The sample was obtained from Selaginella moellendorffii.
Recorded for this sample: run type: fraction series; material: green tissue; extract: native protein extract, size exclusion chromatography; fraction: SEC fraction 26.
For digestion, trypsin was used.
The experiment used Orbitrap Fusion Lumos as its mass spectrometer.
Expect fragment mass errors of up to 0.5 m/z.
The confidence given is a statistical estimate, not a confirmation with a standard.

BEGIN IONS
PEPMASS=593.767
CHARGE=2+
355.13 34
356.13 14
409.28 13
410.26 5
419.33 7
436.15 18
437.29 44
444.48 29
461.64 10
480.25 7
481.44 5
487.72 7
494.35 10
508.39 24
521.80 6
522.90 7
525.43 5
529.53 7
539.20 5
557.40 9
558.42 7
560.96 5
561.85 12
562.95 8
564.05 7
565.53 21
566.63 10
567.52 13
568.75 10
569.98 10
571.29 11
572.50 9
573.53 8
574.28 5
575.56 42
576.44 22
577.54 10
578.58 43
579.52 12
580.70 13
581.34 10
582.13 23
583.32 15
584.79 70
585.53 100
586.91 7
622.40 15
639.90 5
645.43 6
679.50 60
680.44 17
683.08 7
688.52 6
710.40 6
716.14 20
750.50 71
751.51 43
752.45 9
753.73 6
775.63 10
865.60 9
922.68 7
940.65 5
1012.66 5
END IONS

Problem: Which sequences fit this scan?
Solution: [Gln->pyro-Glu]-QTSHANENFR (0.99)

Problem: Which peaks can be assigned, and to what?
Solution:
y6: 750.50
p-H2O^2: 584.79
y5: 679.50
b4: 437.29
y7^2: 444.48
b5: 508.39
y4: 565.53
y5 13C: 680.44
b6: 622.40
a4: 409.28
y4 13C: 566.63
b8: 865.60
b9: 1012.66